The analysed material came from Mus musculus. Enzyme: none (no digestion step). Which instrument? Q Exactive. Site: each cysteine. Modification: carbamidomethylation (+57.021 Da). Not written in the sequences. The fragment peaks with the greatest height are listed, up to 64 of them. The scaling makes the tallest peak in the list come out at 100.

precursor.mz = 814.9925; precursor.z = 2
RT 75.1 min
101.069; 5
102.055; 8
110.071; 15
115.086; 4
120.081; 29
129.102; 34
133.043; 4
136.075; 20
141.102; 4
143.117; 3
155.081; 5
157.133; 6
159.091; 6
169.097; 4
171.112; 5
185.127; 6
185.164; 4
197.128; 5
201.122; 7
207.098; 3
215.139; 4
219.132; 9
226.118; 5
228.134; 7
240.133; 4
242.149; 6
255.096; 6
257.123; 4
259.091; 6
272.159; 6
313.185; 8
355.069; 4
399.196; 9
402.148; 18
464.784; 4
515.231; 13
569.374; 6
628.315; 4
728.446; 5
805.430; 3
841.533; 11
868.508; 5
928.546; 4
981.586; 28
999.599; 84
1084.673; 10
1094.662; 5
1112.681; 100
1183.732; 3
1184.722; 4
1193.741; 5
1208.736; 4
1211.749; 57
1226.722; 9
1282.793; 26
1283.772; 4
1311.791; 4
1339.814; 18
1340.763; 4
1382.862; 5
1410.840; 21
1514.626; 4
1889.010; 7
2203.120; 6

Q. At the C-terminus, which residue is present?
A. S (serine).

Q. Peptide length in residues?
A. It contains 16 residues.

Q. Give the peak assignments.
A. 143.12 = internal-VA-CO; 157.13 = internal-AL-CO; 171.11 = internal-VA; 185.13 = internal-AL; 197.13 = internal-TL-H2O; 201.12 = y2-H2O; 215.14 = internal-TL; 219.13 = y2; 228.13 = internal-VAG; 242.15 = internal-GAL; 272.16 = y3-H2O; 313.19 = internal-AGAL; 464.78 = b8++; 728.45 = b6; 841.53 = b7; 981.59 = b9-H2O; 999.60 = b9; 1094.66 = b10-H2O; 1112.68 = b10; 1193.74 = b11-H2O; 1211.75 = b11; 1282.79 = b12; 1339.81 = b13; 1410.84 = b14

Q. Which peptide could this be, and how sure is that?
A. MIRTLLLSALVAGALS
P(correct): 99%

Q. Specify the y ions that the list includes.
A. y2.

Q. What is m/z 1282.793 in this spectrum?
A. The ion at m/z 1282.793 is b12, corresponding to the first 12 residues (MIRTLLLSALVA), charge 1+.